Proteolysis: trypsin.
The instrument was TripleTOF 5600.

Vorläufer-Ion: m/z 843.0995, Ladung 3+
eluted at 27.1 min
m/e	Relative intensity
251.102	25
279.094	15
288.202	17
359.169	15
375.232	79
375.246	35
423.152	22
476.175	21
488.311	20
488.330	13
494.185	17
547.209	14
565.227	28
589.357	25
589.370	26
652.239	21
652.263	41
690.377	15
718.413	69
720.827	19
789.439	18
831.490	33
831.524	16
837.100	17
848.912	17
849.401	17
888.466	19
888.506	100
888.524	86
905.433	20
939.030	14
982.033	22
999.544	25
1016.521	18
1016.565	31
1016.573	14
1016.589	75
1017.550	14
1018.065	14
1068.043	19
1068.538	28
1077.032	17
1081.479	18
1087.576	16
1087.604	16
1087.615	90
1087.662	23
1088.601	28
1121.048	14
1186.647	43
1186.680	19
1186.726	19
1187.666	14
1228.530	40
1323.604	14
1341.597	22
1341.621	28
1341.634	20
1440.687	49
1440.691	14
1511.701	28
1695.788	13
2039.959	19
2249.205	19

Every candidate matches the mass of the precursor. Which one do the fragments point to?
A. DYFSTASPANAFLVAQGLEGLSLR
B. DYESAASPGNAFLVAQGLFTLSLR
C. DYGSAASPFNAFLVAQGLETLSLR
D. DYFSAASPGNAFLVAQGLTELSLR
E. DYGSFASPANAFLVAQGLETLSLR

C, which is DYGSAASPFNAFLVAQGLETLSLR.

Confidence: firm, 99%
Fragment annotation:
- a2, 251.102
- b2, 279.094
- y2, 288.202
- PFN internal, 359.169
- y3, 375.232
- b4, 423.152
- b5-H2O, 476.175
- y4, 488.311
- b5, 494.185
- b6-H2O, 547.209
- b6, 565.227
- y5, 589.370
- b7, 652.263
- y6, 718.413
- y7, 831.490
- precursor-H2O+++, 837.100
- y8, 888.506
- y18++, 982.033
- y9-NH3, 999.544
- y9, 1016.573
- y19++, 1017.550
- y19++ M+1, 1018.065
- b11, 1081.479
- y21-H2O++, 1087.576
- y10, 1087.615
- y10 M+1, 1088.601
- y11, 1186.680
- y11 M+1, 1187.666
- b12, 1228.530
- b13-H2O, 1323.604
- b13, 1341.621
- b14, 1440.687
- b15, 1511.701
- b20, 2039.959
- y22, 2249.205